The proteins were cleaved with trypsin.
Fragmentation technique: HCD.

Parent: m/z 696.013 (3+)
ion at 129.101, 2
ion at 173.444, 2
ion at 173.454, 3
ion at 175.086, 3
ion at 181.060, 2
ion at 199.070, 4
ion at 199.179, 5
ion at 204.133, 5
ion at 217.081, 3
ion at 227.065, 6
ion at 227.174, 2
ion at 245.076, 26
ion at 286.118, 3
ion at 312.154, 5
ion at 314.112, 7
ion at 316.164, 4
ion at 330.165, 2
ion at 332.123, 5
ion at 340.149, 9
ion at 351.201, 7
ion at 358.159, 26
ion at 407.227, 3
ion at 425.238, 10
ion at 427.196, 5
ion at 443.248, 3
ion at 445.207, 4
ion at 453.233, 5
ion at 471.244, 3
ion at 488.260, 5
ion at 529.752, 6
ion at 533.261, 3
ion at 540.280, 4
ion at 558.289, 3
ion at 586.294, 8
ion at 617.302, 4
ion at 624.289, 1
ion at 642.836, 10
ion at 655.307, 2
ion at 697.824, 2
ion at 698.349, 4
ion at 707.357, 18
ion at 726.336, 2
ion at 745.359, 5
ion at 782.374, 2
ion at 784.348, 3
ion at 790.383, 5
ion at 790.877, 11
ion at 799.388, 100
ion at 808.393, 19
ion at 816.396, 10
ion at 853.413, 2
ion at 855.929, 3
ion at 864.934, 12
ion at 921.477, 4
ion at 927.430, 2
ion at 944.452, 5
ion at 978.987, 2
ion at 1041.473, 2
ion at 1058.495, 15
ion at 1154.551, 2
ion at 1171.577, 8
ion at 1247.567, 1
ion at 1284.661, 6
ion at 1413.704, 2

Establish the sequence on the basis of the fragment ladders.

Precursor: m/z 696.013; charge: 3+; neutral mass: 2085.017 Da.

y ions read from the C-terminal end; the starting point is water plus a proton (19.018):
y2 204.133: +185.115 = a gap that may be G + K (this step gives no order)
y3 351.201: +147.068 = F
y4 488.260: +137.059 = H
y5 617.302: +129.042 = E
y6 745.359: +128.057 = Q
y7 816.396: +71.037 = A
y8 944.452: +128.056 = Q
y9 1058.495: +114.043 = N
y10 1171.577: +113.082 = L/I
y11 1284.661: +113.084 = L/I
y12 1413.704: +129.043 = E
MH+ exceeds the last y ion by 672.32, corresponding to residues left unassigned

b-ion series, N-terminus onward, starting at 1.007 (a proton):
b2 245.076: +244.069 = a gap that may be D + E, or M(+15.99) + P (this step gives no order)
b3 358.159: +113.083 = L/I
b4 471.244: +113.085 = L/I

Between the cleavages of b 471.244 and y 1413.704, by the precursor mass: 202.08 = a gap that may be A + M, or C + V, or T + T (this step gives no order)

Reading, N- to C-terminus: (244.069 Da)LL(202.08 Da)ELLNQAQEHF(185.115 Da) (unresolved stretches are given as masses). Any L could be I.

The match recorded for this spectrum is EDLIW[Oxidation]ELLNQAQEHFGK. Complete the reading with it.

ED accounts for the 244.069 gap (calc. 244.070).
W[Oxidation] accounts for the 202.08 gap (calc. 202.074).
GK accounts for the 185.115 gap (calc. 185.116).
Its calculated mass is 2085.017 Da, and the precursor gives 2085.017.

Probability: 0.90
Annotation: 129.101: y1-18, 199.179: int(LI-28), 204.133: y2, 217.081: a2, 227.065: b2-18, 227.174: int(LI), 245.076: b2, 314.112: int(W[Oxidation]E-18), 316.164: int(IW[Oxidation]), 330.165: a3, 332.123: int(W[Oxidation]E), 340.149: b3-18, 351.201: y3, 358.159: b3, 427.196: int(IW[Oxidation]E-18), 443.248: a4, 445.207: int(IW[Oxidation]E), 453.233: b4-18, 471.244: b4, 488.260: y4, 529.752: y9(2+), 558.289: int(LIW[Oxidation]E), 586.294: y10(2+), 617.302: y5, 642.836: y11(2+), 655.307: b5-18, 698.349: y12-18(2+), 707.357: y12(2+), 745.359: y6, 784.348: b6-18, 808.393: y13(2+), 816.396: y7, 855.929: y14-18(2+), 864.934: y14(2+), 921.477: y15(2+), 927.430: y8-17, 944.452: y8, 978.987: y16(2+), 1041.473: y9-17, 1058.495: y9, 1154.551: y10-17, 1171.577: y10, 1284.661: y11, 1413.704: y12